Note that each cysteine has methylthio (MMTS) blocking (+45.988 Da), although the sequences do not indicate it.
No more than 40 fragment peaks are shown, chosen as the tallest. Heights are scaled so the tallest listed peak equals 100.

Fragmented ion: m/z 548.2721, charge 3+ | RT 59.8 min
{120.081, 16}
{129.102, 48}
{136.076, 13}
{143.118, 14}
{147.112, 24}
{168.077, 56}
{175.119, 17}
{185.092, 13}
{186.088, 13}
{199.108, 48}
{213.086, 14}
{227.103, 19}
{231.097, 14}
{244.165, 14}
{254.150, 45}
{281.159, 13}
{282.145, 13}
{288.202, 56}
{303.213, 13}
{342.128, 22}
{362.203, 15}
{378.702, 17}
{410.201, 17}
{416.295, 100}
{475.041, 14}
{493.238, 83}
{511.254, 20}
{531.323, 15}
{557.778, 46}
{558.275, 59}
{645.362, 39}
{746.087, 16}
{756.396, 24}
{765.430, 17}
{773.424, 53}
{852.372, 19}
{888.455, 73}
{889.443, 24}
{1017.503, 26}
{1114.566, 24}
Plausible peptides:
1. QGIETPEDQNDLRK - 99%
Mods: none | Calculated mass: 1641.7958 Da | Intensity explained: 70% | Bonds covered: 10 of 13 | Species: Homo sapiens
Peak annotations:
m/z 147.112: y1
m/z 303.213: y2
m/z 416.295: y3
m/z 531.323: y4
m/z 645.362: y5
m/z 773.424: y6
m/z 888.455: y7
m/z 1017.503: y8
m/z 1114.566: y9
m/z 557.778: y9(2+)
m/z 186.088: b2
m/z 129.102: y1-H2O
m/z 756.396: y6-NH3
m/z 378.702: y6-NH3(2+)
m/z 168.077: b2-H2O
m/z 281.159: b3-H2O
m/z 282.145: b3-NH3
m/z 410.201: b4-H2O
m/z 511.254: b5-H2O
m/z 852.372: b8-H2O
m/z 199.108: int TP
m/z 213.086: int ET-H2O
m/z 227.103: int PE
m/z 231.097: int ET
m/z 342.128: int PED
m/z 558.275: y9(2+) iso1

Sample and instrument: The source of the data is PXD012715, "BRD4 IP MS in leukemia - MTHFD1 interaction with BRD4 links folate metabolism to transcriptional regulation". Derived from Homo sapiens. Recorded for this sample: material: nuclear extract of leukemia cells; treatment: anti-BRD4 pull-down; extract: BRD4 immunopurification, on-bead digest. The peptides result from digestion with trypsin. Acquisition details: instrument Q Exactive, fragmentation HCD.